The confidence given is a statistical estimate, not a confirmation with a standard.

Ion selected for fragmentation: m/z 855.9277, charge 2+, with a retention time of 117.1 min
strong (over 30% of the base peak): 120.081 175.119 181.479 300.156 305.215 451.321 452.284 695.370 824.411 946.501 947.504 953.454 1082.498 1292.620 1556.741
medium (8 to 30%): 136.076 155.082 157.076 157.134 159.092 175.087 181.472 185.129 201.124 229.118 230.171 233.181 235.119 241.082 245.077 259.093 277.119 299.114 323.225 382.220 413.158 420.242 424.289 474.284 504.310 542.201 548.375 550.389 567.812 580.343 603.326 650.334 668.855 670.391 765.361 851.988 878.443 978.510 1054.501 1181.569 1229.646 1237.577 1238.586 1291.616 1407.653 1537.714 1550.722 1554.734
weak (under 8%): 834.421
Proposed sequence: [TMTpro]-N[Deamidated]TEDLTEEWLR (0.99)
Molecular formula: C68[13C]7H116N16[15N]2O27 | Precursor error: -1.4 ppm | Cleavages seen: 7 of 10 | Order not shown by the fragments: T2-E3, T6-E7, W9-L10
Fragment assignments: 175.119: y1, 474.284: y3, 603.326: y4, 946.501: y7, 1291.616: y10, 420.242: b1, 650.334: b3, 765.361: b4, 878.443: b5, 1237.577: b8, 159.092: immonium W, 305.215: tag ion, 947.504: y7 isotope, 1238.586: b8 isotope

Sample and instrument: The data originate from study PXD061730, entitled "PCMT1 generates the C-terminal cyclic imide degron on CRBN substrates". Organisms in this study: Homo sapiens and Mus musculus. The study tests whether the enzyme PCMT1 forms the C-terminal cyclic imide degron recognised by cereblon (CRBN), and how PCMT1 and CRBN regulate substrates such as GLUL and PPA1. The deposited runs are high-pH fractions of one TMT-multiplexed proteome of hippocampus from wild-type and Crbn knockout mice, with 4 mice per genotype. Sample details: run type: fraction series; material: hippocampus; tmt channels: wild type and Crbn knockout mice (4 each); fraction: 14. The digestion used trypsin. Mass spectrometer Orbitrap Eclipse, fragmentation HCD.